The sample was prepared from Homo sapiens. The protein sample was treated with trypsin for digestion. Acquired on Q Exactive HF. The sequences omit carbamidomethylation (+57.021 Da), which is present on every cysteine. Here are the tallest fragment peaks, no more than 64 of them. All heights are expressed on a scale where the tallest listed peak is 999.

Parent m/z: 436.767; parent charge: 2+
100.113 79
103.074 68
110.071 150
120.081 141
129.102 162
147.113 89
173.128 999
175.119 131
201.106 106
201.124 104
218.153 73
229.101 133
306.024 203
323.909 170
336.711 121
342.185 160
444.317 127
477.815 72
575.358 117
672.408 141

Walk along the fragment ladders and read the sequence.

Precursor m/z = 436.767, charge = 2+, neutral mass = 871.519 Da.

For the y series, read from the C-terminus and start from water plus a proton (19.018):
y1 147.113: +128.095 = K
y2 218.153: +71.040 = A
y4 444.317: +226.164 = possibly L/I + L/I
y5 575.358: +131.041 = M
y6 672.408: +97.050 = P
Gap from the last y ion to MH+: 200.12 = a mass that would fit L/I + S, or T + V

The steps fix [gap 200.12]PM[gap 226.164]AK, where a mass stands for residues that they leave open.

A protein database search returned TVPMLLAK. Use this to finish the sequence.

- TV: calculated 200.116, observed 200.12
- LL: calculated 226.168, observed 226.164
The whole peptide comes to 871.520 Da, against 871.519 measured.

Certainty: 99%
Fragment ions: 129.102 is y_1-H2O+, 147.113 is y_1+, 173.128 is a_2+, 201.106 is internal-PM-CO, 201.124 is b_2+, 218.153 is y_2+, 229.101 is internal-PM, 336.711 is y_6++, 342.185 is internal-PML, 444.317 is y_4+, 575.358 is y_5+, 672.408 is y_6+